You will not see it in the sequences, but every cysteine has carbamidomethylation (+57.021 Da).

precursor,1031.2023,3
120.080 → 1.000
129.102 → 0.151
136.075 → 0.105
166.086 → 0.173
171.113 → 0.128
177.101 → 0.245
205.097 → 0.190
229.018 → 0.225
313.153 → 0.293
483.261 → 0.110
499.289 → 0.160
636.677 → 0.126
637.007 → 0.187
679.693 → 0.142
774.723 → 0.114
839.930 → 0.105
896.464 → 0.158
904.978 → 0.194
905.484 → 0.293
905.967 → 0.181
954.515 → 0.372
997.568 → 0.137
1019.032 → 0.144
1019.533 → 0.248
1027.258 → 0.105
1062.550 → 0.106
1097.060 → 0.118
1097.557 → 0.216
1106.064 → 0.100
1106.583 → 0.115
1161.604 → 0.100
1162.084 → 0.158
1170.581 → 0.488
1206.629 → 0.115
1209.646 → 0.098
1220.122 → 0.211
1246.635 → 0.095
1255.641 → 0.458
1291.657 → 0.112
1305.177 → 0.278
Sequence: KRTGPAATTLPDGAAAESLVESSEVAVIGFF (prob. 90%)
Mods: none | Mass error: -0.7 ppm | Backbone bonds with an ion: 13 of 30 | Protein match: Protein disulfide-isomerase (P4HB, P07237) | Residues: 131-161 | Protein's organism: Homo sapiens | Precursor neutral mass: 3090.585 Da | Order not shown by the fragments: K1-L10, P11-D12, G13-L19, I28-G29
Fragment annotation: 120.080 is imm(F) | 1170.581 is b24++ | 1255.641 is b26++ | 954.515 is b20++ | 905.484 is b19++ isotope | 313.153 is y2 | 1305.177 is b27++ | 1019.533 is b21++ isotope | 177.101 is int GF-CO | 1097.557 is b23-NH3++ | 1220.122 is b25++ | 904.978 is b19++ | 205.097 is int GF | 166.086 is y1 | 499.289 is b10++ | 896.464 is b19-NH3++ | 1162.084 is b24-NH3++ | 1019.032 is b21++ | 997.568 is b10 | 171.113 is int VA | 1097.060 is b23-H2O++ | 483.261 is y4 | 1062.550 is b22++ | 839.930 is b18-NH3++ | 1106.064 is b23++ | 1209.646 is b12 | 1246.635 is b26-H2O++

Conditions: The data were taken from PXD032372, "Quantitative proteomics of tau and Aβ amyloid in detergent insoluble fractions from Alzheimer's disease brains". Sample origin: Homo sapiens. Recorded for this sample: material: frontal cortex; clinical group: Alzheimer's disease. Proteins were cut into peptides with Lys-N. Acquired on Orbitrap Eclipse with HCD.